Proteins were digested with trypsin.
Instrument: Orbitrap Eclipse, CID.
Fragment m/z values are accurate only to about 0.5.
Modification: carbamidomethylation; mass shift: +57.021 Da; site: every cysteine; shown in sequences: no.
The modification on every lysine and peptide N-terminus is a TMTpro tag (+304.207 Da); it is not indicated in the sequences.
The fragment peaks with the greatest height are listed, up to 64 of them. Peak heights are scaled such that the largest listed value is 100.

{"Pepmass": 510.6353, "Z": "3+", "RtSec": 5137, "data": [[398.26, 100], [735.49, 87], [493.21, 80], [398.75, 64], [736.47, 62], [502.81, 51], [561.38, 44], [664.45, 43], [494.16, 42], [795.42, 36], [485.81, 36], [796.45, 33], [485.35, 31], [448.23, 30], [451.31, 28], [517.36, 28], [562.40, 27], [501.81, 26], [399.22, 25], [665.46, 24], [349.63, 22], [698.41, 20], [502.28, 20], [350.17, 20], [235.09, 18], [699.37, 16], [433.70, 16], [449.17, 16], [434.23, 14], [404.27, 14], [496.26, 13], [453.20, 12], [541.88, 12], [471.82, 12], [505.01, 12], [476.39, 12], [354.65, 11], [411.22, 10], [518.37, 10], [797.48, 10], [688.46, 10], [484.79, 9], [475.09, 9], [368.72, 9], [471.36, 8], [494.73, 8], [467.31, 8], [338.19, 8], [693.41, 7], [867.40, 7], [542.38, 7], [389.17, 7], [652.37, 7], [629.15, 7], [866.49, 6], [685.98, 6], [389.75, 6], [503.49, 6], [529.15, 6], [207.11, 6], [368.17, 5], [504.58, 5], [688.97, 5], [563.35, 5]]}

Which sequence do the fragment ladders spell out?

In neutral form, the 3+ precursor at m/z 510.6353 has a mass of 1528.884 Da.

y series read C-terminus first; origin at water plus a proton (19.018):
y ion 448.23: +429.21 = a stretch that the mass alone does not identify
y ion 561.38: +113.15 = L/I
y ion 698.41: +137.03 = H
y ion 795.42: +97.01 = P
y ion 866.49: +71.07 = A
Step from the final y ion to the whole peptide (MH+): 663.40 = a stretch that the mass alone does not identify

Starting from a proton (1.007), the b series reads from the N-terminus:
b1 404.27: +403.26 = V with the terminal +304.21
b2 517.36: +113.09 = L/I
b3 664.45: +147.09 = F
b4 735.49: +71.04 = A

The steps fix VLFAPHL[gap 429.21], where a mass stands for residues that they leave open. Each L may be isoleucine.

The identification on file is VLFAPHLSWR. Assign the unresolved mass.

SWR weighs 429.212, for the gap of 429.21.
Whole peptide: calculated 1528.884 Da, measured 1528.884.

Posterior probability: 0.99
Annotation: y6^2 (398.26), b4 (735.49), y4 (561.38), b3 (664.45), y6 (795.42), b6^2 (485.35), y3 (448.23), b2 (517.36), b3 iso1 (665.46), y5^2 (349.63), y5 (698.41), y7^2 (433.70), b1 (404.27), b7^2 (541.88), b6-18^2 (476.39), b2 iso1 (518.37), y7 (866.49)